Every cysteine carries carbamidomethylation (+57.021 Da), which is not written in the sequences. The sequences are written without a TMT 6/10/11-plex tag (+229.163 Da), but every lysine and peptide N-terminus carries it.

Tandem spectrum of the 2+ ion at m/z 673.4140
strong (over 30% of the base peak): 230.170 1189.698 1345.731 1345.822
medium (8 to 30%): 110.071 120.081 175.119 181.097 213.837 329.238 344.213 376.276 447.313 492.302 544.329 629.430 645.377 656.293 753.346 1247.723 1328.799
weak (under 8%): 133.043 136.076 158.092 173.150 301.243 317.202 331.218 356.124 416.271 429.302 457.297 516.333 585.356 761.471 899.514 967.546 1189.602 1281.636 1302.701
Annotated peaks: 376.276 is y1 +K, 447.313 is y2 +A, 761.471 is y5 +NSL, 344.213 is b1 +N, 457.297 is b2 +L, 585.356 is b3 +Q, 899.514 is b6 +NSL, 429.302 is a2, 1345.822 is precursor, 230.170 is intact tag
Sequences that fit:
1. NLQNSLAK [90%]
Mods: only the fixed ones
Monoisotopic mass: 1344.8131 Da
Precursor mass error: +0.3 ppm
Share of listed intensity explained: 38%
Backbone bonds with an ion: 5 of 7
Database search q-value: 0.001
Protein match: Unconventional myosin-Vc (MYO5C, Q9NQX4)
Location: 1621-1628
Neutral mass: 1344.813 Da
Stretches of unproven order: N4-L6

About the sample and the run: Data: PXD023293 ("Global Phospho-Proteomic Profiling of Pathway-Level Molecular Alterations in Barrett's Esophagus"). The biological material was derived from Homo sapiens. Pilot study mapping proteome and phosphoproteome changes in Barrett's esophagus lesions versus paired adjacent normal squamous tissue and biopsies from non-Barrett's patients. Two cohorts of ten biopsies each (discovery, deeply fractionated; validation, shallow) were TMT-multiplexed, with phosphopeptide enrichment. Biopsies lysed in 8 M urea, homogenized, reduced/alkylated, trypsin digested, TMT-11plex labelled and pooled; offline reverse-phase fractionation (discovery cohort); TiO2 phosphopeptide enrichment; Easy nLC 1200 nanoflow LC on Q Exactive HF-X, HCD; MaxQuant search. The sample: material: esophageal biopsy; multiplexed: Barrett's esophagus, paired adjacent normal and non-Barrett's control biopsies. The digestion used trypsin. The experiment used Q Exactive HF-X as its mass spectrometer. Multiply charged fragments may be listed at their singly charged m/z, since the data were charge-deconvoluted.